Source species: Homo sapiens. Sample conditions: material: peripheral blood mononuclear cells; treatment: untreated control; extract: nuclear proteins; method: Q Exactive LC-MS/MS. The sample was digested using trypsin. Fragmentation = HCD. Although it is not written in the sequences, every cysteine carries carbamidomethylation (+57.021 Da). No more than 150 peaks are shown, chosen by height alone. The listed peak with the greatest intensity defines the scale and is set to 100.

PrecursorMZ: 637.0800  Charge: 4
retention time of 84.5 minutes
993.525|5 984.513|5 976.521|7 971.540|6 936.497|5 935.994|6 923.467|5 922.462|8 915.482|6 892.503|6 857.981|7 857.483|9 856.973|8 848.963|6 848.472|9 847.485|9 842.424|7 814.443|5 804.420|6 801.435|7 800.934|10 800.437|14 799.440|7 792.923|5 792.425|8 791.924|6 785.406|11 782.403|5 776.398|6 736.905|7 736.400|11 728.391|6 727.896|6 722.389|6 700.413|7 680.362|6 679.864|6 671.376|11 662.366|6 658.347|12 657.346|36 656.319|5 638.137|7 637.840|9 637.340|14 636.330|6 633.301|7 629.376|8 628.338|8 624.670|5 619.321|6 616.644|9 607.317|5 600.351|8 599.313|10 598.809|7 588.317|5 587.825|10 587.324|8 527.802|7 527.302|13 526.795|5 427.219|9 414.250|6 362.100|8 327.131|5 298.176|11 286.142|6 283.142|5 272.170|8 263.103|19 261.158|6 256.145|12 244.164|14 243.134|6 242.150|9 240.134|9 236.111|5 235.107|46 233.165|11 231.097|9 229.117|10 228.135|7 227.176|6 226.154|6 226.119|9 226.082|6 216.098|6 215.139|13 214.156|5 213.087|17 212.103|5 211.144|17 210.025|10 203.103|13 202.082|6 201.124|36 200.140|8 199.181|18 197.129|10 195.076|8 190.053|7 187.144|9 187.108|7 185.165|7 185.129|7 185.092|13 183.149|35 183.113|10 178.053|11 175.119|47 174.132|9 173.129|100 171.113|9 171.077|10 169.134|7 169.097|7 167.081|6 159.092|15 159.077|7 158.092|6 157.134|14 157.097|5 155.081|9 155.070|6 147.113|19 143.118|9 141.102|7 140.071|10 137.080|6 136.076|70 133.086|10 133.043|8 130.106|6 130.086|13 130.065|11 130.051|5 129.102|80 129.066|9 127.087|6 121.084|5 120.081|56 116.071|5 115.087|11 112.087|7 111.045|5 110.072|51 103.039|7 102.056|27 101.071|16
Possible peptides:
  SLETENSALQLQVTEREEVRGR with an M+1 precursor	75%
  SLETEN(deam)SALQLQVTEREEVRGR	10%
The extra dalton could be deamidation or an isotope peak.
Protein: Lamin-B1 (LMNB1, P20700); Observed mass: 2544.291 Da (M+1 peak)
Explained peaks (first sequence):
Q immonium 101.07
E immonium 102.06
R-NH3 immonium 112.09
y3^3 130.09
y1-NH3 158.09
a2 173.13
a2 13C 174.13
y1 175.12
b2-H2O 183.11
b2 201.12
y4^2 244.16
y10-NH3^2 607.32
y17^3 662.37
y11^2 679.86
y11^2 13C 680.36
y12-NH3^2 727.90
y12-NH3^2 13C 728.39
y12^2 736.40
y12^2 13C 736.91
y13-NH3^2 791.92
y13-NH3^2 13C 792.43
y13-NH3^2 13C2 792.92
y13^2 800.44
y13^2 13C 800.93
y13^2 13C2 801.44
y14-NH3^2 848.47
y14^2 856.97
y15^2 892.50
y16^2 935.99
y16^2 13C 936.50
y17-NH3^2 984.51